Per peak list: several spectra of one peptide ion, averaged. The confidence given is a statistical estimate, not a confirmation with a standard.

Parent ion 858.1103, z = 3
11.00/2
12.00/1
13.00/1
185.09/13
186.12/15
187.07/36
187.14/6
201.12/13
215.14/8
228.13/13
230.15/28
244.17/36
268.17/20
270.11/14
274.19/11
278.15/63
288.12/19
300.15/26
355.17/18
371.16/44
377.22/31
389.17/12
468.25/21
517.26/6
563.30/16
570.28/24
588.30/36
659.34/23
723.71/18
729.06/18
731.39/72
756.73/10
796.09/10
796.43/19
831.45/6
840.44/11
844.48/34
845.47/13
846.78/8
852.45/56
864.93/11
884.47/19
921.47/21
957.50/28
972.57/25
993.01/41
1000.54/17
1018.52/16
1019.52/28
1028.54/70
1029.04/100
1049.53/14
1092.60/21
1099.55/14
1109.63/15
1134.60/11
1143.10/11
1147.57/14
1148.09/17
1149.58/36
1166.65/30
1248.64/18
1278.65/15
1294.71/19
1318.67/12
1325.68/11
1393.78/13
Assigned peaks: 1029.04 y18^2 isotope; 731.39 y6; 1028.54 y18^2; 278.15 y2; 852.45 precursor-17^3; 371.16 b4-18; 993.01 y17^2; 588.30 b6; 187.07 b2; 844.48 y7; 377.22 y3; 1166.65 y10; 230.15 internal TK; 957.50 y16^2; 972.57 y8; 570.28 b6-18; 659.34 b7; 921.47 b17^2; 1092.60 y19^2; 1294.71 y11; 796.43 y21^3 isotope; 288.12 b3; 355.17 internal PAW; 1148.09 b21^2; 563.30 y4; 1109.63 y9; 270.11 b3-18; 228.13 internal VQ; 845.47 y7 isotope; 1393.78 y12; 389.17 b4; 864.93 b16^2; 1143.10 y20^2; 1134.60 y20-17^2; 796.09 y21^3; 517.26 b5
Potential peptides:
- GETTKAAFNQMVQGHKLPAWVMK - almost certain, 99%
PTMs: none
Bonds covered: 16 of 22
Protein: Inhibitor of vertebrate lysozyme (ivy, P0AD59)
Residues: 40-62
Species: Escherichia coli

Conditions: The sample was taken from Escherichia coli. The peptide ions were fragmented by HCD.